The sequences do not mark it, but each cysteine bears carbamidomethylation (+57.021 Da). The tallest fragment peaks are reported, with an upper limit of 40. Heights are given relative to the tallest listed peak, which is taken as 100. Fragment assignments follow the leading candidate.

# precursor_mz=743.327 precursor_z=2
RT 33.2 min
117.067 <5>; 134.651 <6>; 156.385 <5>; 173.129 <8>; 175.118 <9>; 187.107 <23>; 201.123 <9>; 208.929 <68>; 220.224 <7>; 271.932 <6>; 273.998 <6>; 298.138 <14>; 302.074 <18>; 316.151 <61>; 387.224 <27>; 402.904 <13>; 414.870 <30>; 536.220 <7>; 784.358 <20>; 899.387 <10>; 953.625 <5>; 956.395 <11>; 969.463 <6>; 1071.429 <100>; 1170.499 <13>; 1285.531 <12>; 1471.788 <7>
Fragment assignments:
1071.429 → y10+
316.151 → b3+
784.358 → y7+
298.138 → b3-H2O+
1170.499 → y11+
1285.531 → y12+
956.395 → y9+
899.387 → y8+
201.123 → b2+
175.118 → y1+
173.129 → a2+
536.220 → y10++
Sequences that fit:
1) ISDVN[+0.9840]GDTSNSGYR [99%]
Elemental formula: C59H92N18O27 | Matched intensity: 54% | Backbone bonds with an ion: 7 of 13 | From protein: Sorting nexin 2A (SNX2A, Q8L5Z7) | Order not shown by the fragments: I1-S2, T8-Y13

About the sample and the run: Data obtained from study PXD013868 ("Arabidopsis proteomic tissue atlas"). Organism(s): Arabidopsis thaliana. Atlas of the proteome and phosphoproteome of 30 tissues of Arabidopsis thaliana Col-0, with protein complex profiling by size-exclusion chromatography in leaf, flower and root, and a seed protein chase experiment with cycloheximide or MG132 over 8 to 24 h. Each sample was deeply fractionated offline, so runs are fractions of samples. Experimental condition: strain: Columbia-0; genotype: wild type. Protease: trypsin. Precursors were fragmented using HCD; instrument: Q Exactive HF.